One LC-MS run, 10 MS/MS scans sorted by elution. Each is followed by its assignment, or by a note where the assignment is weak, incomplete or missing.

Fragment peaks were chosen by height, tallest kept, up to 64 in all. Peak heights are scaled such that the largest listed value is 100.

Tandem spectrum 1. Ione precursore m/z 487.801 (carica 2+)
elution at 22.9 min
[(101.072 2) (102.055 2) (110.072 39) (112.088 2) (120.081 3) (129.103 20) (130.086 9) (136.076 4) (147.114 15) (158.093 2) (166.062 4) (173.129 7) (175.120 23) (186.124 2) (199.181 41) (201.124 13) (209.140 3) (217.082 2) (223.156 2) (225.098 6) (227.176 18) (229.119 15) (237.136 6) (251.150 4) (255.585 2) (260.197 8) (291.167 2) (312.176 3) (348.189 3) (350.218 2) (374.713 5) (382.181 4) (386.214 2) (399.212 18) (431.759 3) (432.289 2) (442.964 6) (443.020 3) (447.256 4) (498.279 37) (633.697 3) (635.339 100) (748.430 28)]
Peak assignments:
175.120,y1
312.176,y2
399.212,y3
498.279,y4
635.339,y5
748.430,y6
374.713,y6^2+
227.176,b2
158.093,y1-NH3
382.181,y3-NH3
199.181,a2
209.140,internal HV-CO
223.156,internal IH-CO
225.098,internal SH
237.136,internal HV
251.150,internal IH
350.218,internal IHV
110.072,immonium H
112.088,immonium R-NH3
Plausible peptides:
  ILIHVSHR (confidence 99%)
Chemical formula: C44H75N15O10

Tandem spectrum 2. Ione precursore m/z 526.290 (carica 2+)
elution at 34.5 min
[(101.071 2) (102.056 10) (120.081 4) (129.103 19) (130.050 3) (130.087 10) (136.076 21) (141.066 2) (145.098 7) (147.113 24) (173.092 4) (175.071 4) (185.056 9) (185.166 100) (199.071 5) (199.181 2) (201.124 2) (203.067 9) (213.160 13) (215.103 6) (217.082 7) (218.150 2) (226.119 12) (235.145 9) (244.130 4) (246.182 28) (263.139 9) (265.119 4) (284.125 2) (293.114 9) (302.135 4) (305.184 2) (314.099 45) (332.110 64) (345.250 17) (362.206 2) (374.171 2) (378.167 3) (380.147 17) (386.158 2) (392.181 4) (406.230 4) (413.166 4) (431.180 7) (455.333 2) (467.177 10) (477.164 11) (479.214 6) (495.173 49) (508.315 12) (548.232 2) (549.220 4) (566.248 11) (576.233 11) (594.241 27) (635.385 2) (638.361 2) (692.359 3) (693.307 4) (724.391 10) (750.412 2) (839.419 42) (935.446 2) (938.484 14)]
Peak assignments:
147.113,y1
246.182,y2
345.250,y3
508.315,y4
724.391,y6
839.419,y7
938.484,y8
213.160,b2
129.103,y1-H2O
130.087,y1-NH3
185.166,a2
284.125,internal VDS-H2O
302.135,internal VDS
314.099,internal DSE-H2O
332.110,internal DSE
362.206,internal YVV
374.171,internal EYV-H2O
380.147,internal SEY
392.181,internal EYV
431.180,internal VDSE
479.214,internal SEYV
495.173,internal DSEY
102.056,immonium E
136.076,immonium Y
Plausible peptides:
  IVDSEYVVK (confidence 99%)
Chemical formula: C48H78N10O16

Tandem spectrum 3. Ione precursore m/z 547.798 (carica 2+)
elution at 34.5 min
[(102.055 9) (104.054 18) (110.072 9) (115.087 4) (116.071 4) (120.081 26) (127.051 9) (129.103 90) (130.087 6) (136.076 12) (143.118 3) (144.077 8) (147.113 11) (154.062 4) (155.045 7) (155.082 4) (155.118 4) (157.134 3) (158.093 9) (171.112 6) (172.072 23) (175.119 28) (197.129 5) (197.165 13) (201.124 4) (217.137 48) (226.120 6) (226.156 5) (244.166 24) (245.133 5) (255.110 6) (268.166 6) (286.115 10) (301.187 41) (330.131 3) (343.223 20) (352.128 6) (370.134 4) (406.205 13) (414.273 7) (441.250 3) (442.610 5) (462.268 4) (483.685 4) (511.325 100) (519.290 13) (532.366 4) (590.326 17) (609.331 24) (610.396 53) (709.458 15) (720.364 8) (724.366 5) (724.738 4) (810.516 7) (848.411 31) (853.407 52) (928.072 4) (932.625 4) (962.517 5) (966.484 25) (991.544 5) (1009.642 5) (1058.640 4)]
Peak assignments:
175.119,y1
462.268,y4
609.331,y5
724.366,y6
853.407,y7
966.484,y8
720.364,b6
158.093,y1-NH3
102.055,immonium E
120.081,immonium F
Plausible peptides:
  KIEDFSSIR (confidence 99%)
Chemical formula: C48H79N13O16
Probable co-eluting peptide: NGNTVVPLGPK, charge 2, m/z 548.31; its peaks: y1 147.113, b2 172.072, y2 244.166, b3 286.115, y3 301.187, y4 414.273, y5 511.325, y6 610.396, y7 709.458, y8 810.516

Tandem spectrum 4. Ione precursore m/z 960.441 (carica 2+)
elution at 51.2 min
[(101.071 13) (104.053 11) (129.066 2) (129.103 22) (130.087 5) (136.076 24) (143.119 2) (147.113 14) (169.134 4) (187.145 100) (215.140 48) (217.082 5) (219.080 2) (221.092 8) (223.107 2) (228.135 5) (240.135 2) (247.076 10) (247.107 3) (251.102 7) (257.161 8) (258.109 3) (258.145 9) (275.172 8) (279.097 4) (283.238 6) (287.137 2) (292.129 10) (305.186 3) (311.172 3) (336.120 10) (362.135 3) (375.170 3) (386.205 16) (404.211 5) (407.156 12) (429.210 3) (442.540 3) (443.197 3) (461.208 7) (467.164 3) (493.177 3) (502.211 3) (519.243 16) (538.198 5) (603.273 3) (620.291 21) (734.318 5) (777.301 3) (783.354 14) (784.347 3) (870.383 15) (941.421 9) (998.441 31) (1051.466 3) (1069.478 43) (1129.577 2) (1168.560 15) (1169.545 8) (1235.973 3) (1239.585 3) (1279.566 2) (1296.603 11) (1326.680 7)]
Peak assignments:
147.113,y1
275.172,y2
404.211,y3
519.243,y4
620.291,y5
783.354,y6
870.383,y7
941.421,y8
998.441,y9
1069.478,y10
1168.560,y11
1239.585,y12
1296.603,y13
215.140,b2
461.208,b4
129.103,y1-H2O
130.087,y1-NH3
257.161,y2-H2O
258.145,y2-NH3
386.205,y3-H2O
502.211,y4-NH3
1051.466,y10-H2O
1279.566,y13-NH3
443.197,b4-H2O
734.318,b7-H2O
187.145,a2
129.066,internal GA
217.082,internal TD
219.080,internal MD-CO
221.092,internal YG
223.107,internal SY-CO
228.135,internal GAV
247.076,internal MD
251.102,internal SY
258.109,internal EQ
279.097,internal DY
287.137,internal AGAS
292.129,internal YGA
336.120,internal DYG
407.156,internal DYGA
467.164,internal MDYG
101.071,immonium Q
104.053,immonium M
136.076,immonium Y
Plausible peptides:
  TIMDYGAVAGASYTDEQK (confidence 99%)
Chemical formula: C82H126N20O31S

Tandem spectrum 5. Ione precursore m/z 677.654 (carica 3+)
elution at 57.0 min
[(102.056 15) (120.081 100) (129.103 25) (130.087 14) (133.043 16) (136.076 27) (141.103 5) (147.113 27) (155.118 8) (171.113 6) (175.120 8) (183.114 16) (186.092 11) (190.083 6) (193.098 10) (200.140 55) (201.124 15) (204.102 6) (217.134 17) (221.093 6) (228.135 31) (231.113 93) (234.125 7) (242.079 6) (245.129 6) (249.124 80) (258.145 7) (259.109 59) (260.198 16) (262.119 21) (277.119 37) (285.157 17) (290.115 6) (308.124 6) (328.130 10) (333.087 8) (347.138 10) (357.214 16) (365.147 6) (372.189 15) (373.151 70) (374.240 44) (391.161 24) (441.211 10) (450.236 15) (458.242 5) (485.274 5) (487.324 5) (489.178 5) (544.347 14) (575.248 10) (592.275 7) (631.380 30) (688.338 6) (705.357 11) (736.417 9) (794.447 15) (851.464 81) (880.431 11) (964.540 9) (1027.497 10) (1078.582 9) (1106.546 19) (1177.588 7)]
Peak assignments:
175.120,y1
736.417,y6
1106.546,y10
1177.588,y11
333.087,b3
120.081,immonium F
133.043,immonium C(cam)
Plausible peptides:
  DGC[Carbamidomethyl]LNFFAGPTDNKFTAR (confidence 90%)
Chemical formula: C89H131N25O28S
Probable co-eluting peptide: EFNIGYSGINIK, charge 2, m/z 677.86; its peaks: y1 147.113, y2 260.198, b2 277.119, y3 374.240, b3 391.161, y4 487.324, y5 544.347, y6 631.380, y7 794.447, y8 851.464

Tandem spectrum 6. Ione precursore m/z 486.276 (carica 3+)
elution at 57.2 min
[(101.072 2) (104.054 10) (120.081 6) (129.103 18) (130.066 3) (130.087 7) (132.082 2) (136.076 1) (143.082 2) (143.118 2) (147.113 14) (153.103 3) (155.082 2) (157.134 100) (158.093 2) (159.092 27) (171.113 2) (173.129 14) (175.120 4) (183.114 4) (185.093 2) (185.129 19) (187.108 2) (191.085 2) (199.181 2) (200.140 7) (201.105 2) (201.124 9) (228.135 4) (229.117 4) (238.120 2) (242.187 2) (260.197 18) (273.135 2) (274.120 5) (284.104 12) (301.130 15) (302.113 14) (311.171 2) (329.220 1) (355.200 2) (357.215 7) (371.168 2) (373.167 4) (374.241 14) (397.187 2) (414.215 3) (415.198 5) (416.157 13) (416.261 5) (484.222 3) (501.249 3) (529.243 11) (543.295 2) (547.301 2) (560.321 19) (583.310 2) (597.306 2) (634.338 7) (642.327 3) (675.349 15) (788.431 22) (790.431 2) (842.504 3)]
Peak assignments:
147.113,y1
260.197,y2
842.504,y8
201.124,b2
129.103,y1-H2O
130.087,y1-NH3
242.187,y2-H2O
357.215,y3-H2O
183.114,b2-H2O
597.306,b6-H2O
173.129,a2
104.054,immonium M
Plausible peptides:
  TVVSPMPGTVLDIK (confidence 90%)
Chemical formula: C65H113N15O20S
Probable co-eluting peptide: AILDWNLK, charge 2, m/z 486.78; its peaks: b2 185.129, y3 374.241, y4 560.321, y5 675.349, y6 788.431

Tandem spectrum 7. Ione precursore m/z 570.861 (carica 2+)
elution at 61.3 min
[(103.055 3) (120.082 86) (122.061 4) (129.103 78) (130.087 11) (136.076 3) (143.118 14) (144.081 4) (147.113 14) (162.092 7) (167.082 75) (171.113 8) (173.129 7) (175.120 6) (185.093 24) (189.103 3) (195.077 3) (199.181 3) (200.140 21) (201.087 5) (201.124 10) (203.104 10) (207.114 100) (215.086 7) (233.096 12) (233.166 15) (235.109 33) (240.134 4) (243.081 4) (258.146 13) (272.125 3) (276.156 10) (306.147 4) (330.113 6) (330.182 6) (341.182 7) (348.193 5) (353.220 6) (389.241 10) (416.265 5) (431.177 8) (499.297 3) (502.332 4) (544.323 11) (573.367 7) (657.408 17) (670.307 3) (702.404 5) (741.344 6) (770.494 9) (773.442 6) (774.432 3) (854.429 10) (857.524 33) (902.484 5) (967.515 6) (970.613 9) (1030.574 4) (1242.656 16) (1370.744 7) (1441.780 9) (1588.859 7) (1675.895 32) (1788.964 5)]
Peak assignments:
175.120,y1
416.265,y3
544.323,y4
657.408,y5
770.494,y6
857.524,y7
970.613,y8
171.113,b2
353.220,b4-H2O
143.118,a2
Plausible peptides:
  GIISLIQLQR (confidence 90%)
Chemical formula: C51H93N15O14
Probable co-eluting peptide: EMSFISFAKPDKEAEALLEK, charge 4, m/z 571.55; its peaks: y1 147.113, y2 276.156, y3 389.241, y5 573.367, y6 702.404, y7 773.442, y8 902.484, y11 1242.656, y14 1588.859, y15 1675.895

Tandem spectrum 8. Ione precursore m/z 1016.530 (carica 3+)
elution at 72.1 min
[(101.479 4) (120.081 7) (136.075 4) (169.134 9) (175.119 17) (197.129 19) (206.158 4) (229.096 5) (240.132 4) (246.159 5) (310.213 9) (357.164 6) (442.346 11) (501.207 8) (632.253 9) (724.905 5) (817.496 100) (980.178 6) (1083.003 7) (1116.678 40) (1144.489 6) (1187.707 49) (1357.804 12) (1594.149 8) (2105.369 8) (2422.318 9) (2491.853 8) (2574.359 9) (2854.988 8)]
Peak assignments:
175.119,y1
246.159,y2
817.496,y7
1116.678,y10
1187.707,y11
1357.804,y13
632.253,b6-H2O
169.134,internal PV-CO
197.129,internal PV
310.213,internal LPV
136.075,immonium Y
Plausible peptides:
  MSGC[Carbamidomethyl]TLPVVTNSGSGNQGLAVSIPVIVYAR (confidence 60%)

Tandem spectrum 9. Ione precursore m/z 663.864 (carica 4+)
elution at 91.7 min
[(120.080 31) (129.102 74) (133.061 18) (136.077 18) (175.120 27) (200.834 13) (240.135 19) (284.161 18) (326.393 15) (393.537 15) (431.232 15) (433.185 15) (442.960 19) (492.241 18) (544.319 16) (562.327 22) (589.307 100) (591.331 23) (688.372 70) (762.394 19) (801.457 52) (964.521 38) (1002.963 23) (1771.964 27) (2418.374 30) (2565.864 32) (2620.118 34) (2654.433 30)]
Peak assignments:
175.120,y1
589.307,y5
688.372,y6
801.457,y7
964.521,y8
562.327,b5
544.319,b5-H2O
120.080,immonium F
136.077,immonium Y
Plausible peptides:
  ISLTFIVDQIAETEKYLVSNNVR (confidence 90%)
Chemical formula: C119H194N30O38

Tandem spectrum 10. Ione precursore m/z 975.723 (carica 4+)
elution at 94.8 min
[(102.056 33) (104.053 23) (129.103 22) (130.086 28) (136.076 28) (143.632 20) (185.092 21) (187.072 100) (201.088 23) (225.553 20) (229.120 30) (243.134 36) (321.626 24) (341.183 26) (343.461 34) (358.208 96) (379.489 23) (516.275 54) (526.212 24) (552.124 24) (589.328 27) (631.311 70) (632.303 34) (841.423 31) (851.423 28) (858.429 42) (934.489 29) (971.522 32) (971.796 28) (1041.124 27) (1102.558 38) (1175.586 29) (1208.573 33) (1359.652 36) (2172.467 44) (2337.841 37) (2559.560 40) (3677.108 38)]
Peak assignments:
358.208,y3
516.275,y5
631.311,y6
858.429,y8
971.522,y9
1102.558,y10
1359.652,y13
129.103,y1-H2O
130.086,y1-NH3
341.183,y3-NH3
102.056,immonium E
104.053,immonium M
Plausible peptides:
  AVDNVNTLIAEELDGMDALEQGEIDAAMLNLDGTPNK (confidence 60%)

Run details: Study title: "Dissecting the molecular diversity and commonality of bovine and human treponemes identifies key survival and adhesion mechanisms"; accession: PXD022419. Sample details: material: cell pellet. Protease: trypsin. Source instrument: Q Exactive.